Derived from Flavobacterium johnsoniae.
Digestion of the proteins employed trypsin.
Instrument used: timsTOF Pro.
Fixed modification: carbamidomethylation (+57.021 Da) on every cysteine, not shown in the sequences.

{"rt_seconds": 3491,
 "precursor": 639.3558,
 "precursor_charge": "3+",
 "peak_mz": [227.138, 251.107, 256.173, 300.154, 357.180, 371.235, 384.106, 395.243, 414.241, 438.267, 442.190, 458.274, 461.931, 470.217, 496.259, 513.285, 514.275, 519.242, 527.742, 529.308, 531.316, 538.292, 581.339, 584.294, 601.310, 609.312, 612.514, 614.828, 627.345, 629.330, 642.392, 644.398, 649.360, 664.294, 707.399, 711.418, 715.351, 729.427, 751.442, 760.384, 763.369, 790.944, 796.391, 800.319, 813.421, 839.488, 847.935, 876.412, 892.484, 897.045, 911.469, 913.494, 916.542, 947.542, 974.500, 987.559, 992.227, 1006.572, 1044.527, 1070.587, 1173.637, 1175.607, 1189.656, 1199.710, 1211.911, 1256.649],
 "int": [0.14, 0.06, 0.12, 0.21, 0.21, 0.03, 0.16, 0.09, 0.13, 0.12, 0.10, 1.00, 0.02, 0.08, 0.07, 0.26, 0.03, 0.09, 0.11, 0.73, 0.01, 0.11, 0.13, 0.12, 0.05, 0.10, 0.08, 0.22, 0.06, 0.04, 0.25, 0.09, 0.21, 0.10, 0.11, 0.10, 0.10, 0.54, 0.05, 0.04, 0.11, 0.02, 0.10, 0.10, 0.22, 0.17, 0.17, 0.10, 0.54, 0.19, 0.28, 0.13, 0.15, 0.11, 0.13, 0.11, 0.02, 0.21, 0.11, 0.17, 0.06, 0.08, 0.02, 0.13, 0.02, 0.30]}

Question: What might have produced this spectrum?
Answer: ADLGQVDLVIYSLASPVR (prob. 99%)

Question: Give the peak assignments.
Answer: 300.154 = b3, 357.180 = b4, 371.235 = y3, 458.274 = y4, 529.308 = y5, 584.294 = b6, 642.392 = y6, 707.399 = y13-H2O 2+, 711.418 = y7-H2O, 729.427 = y7, 892.484 = y8, 911.469 = b9, 987.559 = y9-H2O, 1006.572 = b10-H2O, 1199.710 = y11-H2O, 1256.649 = b12-H2O

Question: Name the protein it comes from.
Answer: Enoyl-[acyl-carrier-protein] reductase [NADH] (fabV, A5FE91), residues 126 to 143.